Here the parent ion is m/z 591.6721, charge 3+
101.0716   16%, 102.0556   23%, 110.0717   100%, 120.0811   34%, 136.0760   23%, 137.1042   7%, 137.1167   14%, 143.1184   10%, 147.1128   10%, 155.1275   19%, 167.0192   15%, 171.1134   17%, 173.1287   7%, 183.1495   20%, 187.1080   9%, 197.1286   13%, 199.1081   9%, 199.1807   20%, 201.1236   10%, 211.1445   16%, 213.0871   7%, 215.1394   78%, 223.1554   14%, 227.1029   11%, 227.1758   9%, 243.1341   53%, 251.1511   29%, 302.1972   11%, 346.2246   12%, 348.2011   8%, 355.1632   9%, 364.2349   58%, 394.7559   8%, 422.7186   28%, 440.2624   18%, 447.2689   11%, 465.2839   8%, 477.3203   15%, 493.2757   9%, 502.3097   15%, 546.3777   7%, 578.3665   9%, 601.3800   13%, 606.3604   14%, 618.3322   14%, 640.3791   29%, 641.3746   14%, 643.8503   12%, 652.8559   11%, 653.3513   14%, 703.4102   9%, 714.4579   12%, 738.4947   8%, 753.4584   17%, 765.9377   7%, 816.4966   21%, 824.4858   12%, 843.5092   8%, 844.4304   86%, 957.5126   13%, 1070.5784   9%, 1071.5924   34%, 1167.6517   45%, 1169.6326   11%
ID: LELLHPIIPEQSTFK[Label:13C(6)15N(2)]
Match probability: 99%
Calculated mass: 1771.9964 Da
Precursor mass error: -1.1 ppm
Intensity explained: 67%
Bond coverage: 9 of 14
Organism: Homo sapiens
Order not shown by the fragments: L1-E2, P9-E10, Q11-T13
Ion assignments: 155.13 [y1 +K[Label:13C(6)15N(2)]], 302.20 [y2 +F], 618.33 [y5 +QST], 844.43 [y7 +PE], 422.72 [y7++], 957.51 [y8 +I], 1167.65 [y10 +PI], 652.86 [y11++ +H], 765.94 [y13++ +LL], 243.13 [b2 +LE], 606.36 [b5 +LLH], 703.41 [b6 +P], 816.50 [b7 +I], 137.12 [y1-H2O], 643.85 [y11-H2O++], 215.14 [a2], 578.37 [a5], 183.15 [int PI-CO], 199.11 [int PE-CO], 199.18 [int LL-CO], 211.14 [int PI], 223.16 [int LH-CO], 227.10 [int PE], 227.18 [int LL], 251.15 [int LH], 348.20 [int LHP], 355.16 [int PEQ], 364.23 [int LLH], 493.28 [int ELLH], 101.07 [imm. Q], 102.06 [imm. E], 110.07 [imm. H], 120.08 [imm. F]

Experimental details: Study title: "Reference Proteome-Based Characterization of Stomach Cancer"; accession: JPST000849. This one is from Homo sapiens. For digestion, trypsin was used. Fragment spectra were generated by HCD and measured on Q Exactive.